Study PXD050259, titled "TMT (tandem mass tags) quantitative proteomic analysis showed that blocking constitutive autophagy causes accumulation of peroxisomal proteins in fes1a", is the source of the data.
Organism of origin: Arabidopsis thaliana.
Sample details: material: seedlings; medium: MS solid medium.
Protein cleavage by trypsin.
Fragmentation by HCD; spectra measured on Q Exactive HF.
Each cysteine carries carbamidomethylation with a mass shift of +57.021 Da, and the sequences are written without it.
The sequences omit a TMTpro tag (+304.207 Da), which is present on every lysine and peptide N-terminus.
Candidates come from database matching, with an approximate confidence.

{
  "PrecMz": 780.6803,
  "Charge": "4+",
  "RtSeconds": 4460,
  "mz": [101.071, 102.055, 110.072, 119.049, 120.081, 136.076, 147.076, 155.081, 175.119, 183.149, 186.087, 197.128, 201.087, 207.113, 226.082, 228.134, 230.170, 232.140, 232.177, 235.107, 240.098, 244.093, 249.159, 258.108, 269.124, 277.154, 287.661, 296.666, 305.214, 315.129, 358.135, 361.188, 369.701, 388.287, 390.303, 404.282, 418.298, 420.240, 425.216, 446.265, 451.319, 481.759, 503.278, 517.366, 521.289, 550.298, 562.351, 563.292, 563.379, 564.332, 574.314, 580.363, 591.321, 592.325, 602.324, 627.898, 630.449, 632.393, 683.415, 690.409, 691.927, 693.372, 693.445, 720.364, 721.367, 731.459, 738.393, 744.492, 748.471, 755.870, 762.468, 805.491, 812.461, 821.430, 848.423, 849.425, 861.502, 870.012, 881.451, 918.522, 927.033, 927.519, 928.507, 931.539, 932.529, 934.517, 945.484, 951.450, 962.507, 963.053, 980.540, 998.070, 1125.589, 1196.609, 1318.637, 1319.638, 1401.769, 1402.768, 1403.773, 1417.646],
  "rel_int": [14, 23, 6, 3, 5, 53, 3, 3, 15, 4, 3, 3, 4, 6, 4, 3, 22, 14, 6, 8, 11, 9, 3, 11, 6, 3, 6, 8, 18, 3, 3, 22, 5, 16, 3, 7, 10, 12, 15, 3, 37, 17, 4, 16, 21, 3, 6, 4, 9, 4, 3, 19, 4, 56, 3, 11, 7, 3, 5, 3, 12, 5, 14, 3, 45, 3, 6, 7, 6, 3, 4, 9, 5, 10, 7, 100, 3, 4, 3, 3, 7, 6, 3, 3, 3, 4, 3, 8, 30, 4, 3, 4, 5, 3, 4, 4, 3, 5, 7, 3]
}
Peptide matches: {"DTAEQIYAANENLQEKLEK": 0.99}
Modifications: only the fixed ones | Chemical formula: C118[13C]21H226N28[15N]6O45 | Mass error: -1.5 ppm | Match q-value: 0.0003 | Observed mass: 3118.692 Da | Stretches of unproven order: none
Matched peaks:
  101.07 immonium Q
  102.06 immonium E
  136.08 immonium Y
  186.09 internal AN
  201.09 internal AE
  207.11 internal YA-CO
  226.08 internal NE-H2O
  228.13 internal NL
  235.11 internal YA
  240.10 internal EQ-H2O
  244.09 internal NE
  249.16 internal IY-CO
  258.11 internal EQ
  277.15 internal IY
  305.21 whole tag
  315.13 internal ANE
  358.14 internal NEN
  420.24 b1
  451.32 y1
  503.28 b2-H2O
  521.29 b2
  562.35 y2-H2O
  563.38 y4++
  564.33 a3
  574.31 b3-H2O
  580.36 y2
  592.33 b3
  627.90 y5++
  683.42 y6-NH3++
  690.41 internal QEK
  691.93 y6++
  693.37 a4
  693.45 y3
  721.37 b4
  748.47 y7++
  805.49 y8++
  821.43 a5
  849.43 b5
  861.50 y9-NH3++
  870.01 y9++
  918.52 y10-NH3++
  927.03 y10++
  934.52 a6
  945.48 b6-NH3
  962.51 b6
  998.07 y12++
  1196.61 b8